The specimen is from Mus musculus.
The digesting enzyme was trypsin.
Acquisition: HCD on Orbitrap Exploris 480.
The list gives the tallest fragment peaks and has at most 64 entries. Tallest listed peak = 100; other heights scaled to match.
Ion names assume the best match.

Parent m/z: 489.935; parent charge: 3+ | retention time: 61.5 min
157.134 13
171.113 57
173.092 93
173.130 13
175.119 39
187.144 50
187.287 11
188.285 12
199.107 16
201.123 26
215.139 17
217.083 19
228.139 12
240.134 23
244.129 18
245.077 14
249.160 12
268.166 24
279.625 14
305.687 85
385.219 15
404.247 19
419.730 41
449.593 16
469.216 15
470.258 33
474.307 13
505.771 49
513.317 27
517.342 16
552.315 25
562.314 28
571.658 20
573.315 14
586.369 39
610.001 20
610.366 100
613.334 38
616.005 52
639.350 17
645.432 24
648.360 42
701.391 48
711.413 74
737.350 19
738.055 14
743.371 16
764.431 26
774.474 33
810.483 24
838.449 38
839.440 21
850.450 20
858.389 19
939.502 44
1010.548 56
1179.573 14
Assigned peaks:
b2: 173.092
y1: 175.119
b3: 244.129
y7(2+): 419.730
y8(2+): 470.258
y9(2+): 505.771
y10(2+): 562.314
y5: 586.369
y12-H2O(2+): 639.350
y12(2+): 648.360
y6: 701.391
y7: 838.449
y8: 939.502
y9: 1010.548
Top hit: TAATIATHDLQAVR - 99%
Modifications: none; Theoretical neutral mass: 1466.7841 Da; Explained intensity: 34%; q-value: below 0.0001; Source protein: Leucine-rich repeat-containing protein 47 (Lrrc47, Q505F5); Location: 370-383; Species: Mus musculus; Precursor neutral mass: 1466.783 Da; Order not fixed by the main ion series: T1-A2, L10-V13